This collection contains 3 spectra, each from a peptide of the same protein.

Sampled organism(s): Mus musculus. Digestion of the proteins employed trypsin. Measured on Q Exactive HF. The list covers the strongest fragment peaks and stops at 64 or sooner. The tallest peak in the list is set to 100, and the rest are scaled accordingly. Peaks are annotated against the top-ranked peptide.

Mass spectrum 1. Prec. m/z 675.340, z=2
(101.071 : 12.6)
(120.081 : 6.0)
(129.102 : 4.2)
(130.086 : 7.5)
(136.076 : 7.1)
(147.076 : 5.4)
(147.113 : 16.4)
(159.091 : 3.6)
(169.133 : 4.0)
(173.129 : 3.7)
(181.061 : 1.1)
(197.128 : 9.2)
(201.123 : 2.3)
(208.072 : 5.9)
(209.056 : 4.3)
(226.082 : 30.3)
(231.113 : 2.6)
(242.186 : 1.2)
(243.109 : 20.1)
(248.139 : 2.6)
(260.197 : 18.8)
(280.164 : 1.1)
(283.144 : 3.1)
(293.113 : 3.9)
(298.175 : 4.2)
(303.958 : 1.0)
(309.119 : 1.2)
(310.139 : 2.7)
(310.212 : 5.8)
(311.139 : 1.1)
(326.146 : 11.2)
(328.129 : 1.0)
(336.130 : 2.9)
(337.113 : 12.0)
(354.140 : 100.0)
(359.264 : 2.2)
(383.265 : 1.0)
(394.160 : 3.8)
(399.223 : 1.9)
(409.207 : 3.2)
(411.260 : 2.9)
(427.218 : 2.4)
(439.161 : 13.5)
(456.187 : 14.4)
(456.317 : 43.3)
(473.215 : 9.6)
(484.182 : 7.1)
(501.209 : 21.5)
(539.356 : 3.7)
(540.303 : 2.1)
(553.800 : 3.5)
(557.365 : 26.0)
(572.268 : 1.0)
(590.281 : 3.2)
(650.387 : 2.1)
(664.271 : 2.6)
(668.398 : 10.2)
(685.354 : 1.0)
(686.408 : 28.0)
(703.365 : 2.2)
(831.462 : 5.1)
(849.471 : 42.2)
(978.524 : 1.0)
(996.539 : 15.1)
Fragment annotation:
- y1 +K, 147.113
- y2 +I, 260.197
- y3 +V, 359.264
- y4 +P, 456.317
- y5 +T, 557.365
- y6 +E, 686.408
- y7 +Y, 849.471
- y8 +F, 996.539
- b2 +[Gln->pyro-Glu]-QN, 226.082
- b3 +Q, 354.140
- b4 +F, 501.209
- b5 +Y, 664.271
- y1-H2O, 129.102
- y1-NH3, 130.086
- y2-H2O, 242.186
- y5-H2O, 539.356
- y6-H2O, 668.398
- y7-H2O, 831.462
- y8-H2O, 978.524
- y9-H2O^2, 553.800
- b2-H2O, 208.072
- b2-NH3, 209.056
- b3-H2O, 336.130
- b3-NH3, 337.113
- b4-NH3, 484.182
- a3, 326.146
- a4, 473.215
- int(PV-CO), 169.133
- int(PV), 197.128
- int(NQ), 243.109
- int(TPV-H2O), 280.164
- int(FY-CO), 283.144
- int(YE), 293.113
- int(TPV), 298.175
- int(PVI), 310.212
- int(FY), 311.139
- int(YET), 394.160
- int(TPVI), 411.260
- int(ETPV), 427.218
- imm Q, 101.071
- imm F, 120.081
- imm Y, 136.076
Peptide call: [Gln->pyro-Glu]-QNQFYETPVIK - 99%

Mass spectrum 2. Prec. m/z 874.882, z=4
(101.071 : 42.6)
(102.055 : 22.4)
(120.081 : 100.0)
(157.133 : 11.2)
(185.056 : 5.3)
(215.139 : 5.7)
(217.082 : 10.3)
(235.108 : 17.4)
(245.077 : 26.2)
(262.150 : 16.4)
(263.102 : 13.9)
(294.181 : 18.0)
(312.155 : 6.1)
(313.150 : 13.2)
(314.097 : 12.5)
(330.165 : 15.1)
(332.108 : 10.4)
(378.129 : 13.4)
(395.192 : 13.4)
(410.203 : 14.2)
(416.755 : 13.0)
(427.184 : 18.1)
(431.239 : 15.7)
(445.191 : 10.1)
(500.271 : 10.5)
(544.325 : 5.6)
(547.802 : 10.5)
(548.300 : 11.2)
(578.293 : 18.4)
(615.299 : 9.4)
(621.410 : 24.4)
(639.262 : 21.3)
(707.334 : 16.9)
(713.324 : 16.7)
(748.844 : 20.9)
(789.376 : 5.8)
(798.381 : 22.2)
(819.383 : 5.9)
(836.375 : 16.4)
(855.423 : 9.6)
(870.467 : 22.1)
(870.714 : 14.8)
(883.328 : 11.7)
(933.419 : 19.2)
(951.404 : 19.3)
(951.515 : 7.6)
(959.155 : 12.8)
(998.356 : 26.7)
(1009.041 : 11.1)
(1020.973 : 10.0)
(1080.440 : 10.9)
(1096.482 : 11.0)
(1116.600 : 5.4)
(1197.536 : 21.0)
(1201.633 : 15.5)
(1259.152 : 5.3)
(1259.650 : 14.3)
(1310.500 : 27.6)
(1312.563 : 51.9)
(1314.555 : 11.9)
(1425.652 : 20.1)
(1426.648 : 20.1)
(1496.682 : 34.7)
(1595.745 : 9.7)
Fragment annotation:
- y2 +FK, 294.181
- y3 +H, 431.239
- y4 +L, 544.325
- y6 +C[Carbamidomethyl]D, 819.383
- y7 +N, 933.419
- y8 +Y, 1096.482
- y9 +T, 1197.536
- y10 +D, 1312.563
- y11 +I, 1425.652
- y11^2, 713.324
- y12 +A, 1496.682
- y12^2, 748.844
- y13 +V, 1595.745
- y13^2, 798.381
- b3 +SPQ, 313.150
- b4 +P, 410.203
- b6 +PA, 578.293
- b7 +E, 707.334
- b8 +E, 836.375
- b9 +D, 951.404
- b10 +E, 1080.440
- b12 +DD, 1310.500
- y13-H2O^2, 789.376
- int(TL), 215.139
- int(DT), 217.082
- int(DF-CO), 235.108
- int(ED), 245.077
- int(DF), 263.102
- int(DTL-H2O), 312.155
- int(DDT-H2O), 314.097
- int(DTL), 330.165
- int(DDT), 332.108
- int(DDF), 378.129
- int(PPAE), 395.192
- int(PAEE), 427.184
- int(DDTL), 445.191
- int(PPAEED), 639.262
- imm Q, 101.071
- imm E, 102.055
- imm F, 120.081
- y11 M+1, 1426.648
Peptide call: SPQPPAEEDEDDFDDTLVAIDTYNC[Carbamidomethyl]DLHFK - 98%

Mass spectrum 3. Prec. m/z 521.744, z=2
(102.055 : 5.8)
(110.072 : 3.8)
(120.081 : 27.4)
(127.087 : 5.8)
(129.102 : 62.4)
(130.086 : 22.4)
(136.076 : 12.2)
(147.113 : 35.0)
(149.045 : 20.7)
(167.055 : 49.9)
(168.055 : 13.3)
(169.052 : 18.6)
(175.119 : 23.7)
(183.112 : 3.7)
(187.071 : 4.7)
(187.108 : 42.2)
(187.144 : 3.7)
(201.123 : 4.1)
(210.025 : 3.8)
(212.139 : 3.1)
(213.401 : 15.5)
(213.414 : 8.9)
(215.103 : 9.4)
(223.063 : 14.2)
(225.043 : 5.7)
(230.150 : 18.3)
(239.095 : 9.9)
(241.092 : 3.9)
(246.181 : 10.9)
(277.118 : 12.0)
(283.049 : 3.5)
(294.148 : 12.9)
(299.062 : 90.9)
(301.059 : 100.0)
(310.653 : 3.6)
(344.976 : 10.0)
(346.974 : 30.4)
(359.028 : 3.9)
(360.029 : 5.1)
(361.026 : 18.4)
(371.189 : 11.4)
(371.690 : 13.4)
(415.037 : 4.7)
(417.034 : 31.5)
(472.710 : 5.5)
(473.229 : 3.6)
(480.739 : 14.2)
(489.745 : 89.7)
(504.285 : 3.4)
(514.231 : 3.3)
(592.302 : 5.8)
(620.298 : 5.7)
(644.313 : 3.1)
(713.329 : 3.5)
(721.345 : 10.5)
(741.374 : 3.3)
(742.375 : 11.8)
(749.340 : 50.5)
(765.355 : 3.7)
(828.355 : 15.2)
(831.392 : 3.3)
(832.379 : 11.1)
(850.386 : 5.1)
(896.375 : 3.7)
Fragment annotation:
- y1 +K, 147.113
- y2 +M[Oxidation], 294.148
- b4, 473.229
- b5 +F, 620.298
- b5^2, 310.653
- b6 +E, 749.340
- b7 +M[Oxidation], 896.375
- y1-H2O, 129.102
- y1-NH3, 130.086
- y2-CH4SO, 230.150
- y2-NH3, 277.118
- y6-CH4SO, 765.355
- b7-CH4SO, 832.379
- a5, 592.302
- a6, 721.345
- precursor-CH4SO^2, 489.745
- imm E, 102.055
- imm F, 120.081
Peptide call: GRVC[Carbamidomethyl]FEM[Oxidation]K - 95%

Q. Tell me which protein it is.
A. Heterogeneous nuclear ribonucleoprotein U-like protein 1 (Hnrnpul1, Q8VDM6).

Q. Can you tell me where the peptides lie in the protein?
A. QNQFYETPVIK (107-117), SPQPPAEEDEDDFDDTLVAIDTYNCDLHFK (195-224), GRVCFEMK (256-263).

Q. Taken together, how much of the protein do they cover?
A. covered=49; length=859 residues; coverage=6%